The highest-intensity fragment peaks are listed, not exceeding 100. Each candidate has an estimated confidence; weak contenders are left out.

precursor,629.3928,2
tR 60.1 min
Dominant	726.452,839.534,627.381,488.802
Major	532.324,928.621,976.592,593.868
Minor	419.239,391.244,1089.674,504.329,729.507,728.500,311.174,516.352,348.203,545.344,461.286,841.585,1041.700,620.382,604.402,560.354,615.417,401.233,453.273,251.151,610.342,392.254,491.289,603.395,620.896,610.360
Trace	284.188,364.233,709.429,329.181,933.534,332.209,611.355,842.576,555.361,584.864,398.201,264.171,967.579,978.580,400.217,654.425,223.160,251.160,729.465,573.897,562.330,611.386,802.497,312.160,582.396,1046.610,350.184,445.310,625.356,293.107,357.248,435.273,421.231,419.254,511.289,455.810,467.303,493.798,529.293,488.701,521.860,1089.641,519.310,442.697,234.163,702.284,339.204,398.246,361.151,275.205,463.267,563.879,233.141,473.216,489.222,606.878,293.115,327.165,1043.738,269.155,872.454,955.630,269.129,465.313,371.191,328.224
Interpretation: APLHLVPLIER [0.99]
Modifications: none | Precursor error: +8.4 ppm | Matched intensity: 67% | Bond coverage: 6 of 10 | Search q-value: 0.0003 | Neutral mass: 1256.771 Da
Explained peaks: 627.381: y_5, 726.452: y_6 +V, 839.534: y_7 +L, 976.592: y_8 +H, 488.802: y_8^2+, 1089.674: y_9 +L, 545.344: y_9^2+, 593.868: y_10^2+ +P, 419.239: b_4, 532.324: b_5 +L, 400.217: y_3-NH3, 610.360: y_5-NH3, 709.429: y_6-NH3, 584.864: y_10-H2O^2+, 264.171: b_3-H2O, 401.233: b_4-H2O, 391.244: a_4, 504.329: a_5, 620.382: precursor-H2O^2+, 251.151: LH internal, 348.203: PLH internal, 364.233: LHL internal, 453.273: PLIE internal, 461.286: PLHL internal, 560.354: PLHLV internal

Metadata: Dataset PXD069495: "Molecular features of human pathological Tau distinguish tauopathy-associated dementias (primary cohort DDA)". The material is from Homo sapiens. The sample: material: cerebral cortex; clinical group: chronic traumatic encephalopathy; extract: sarkosyl-insoluble fraction. Cleavage enzyme: trypsin. Tandem mass spectra were obtained on timsTOF Pro.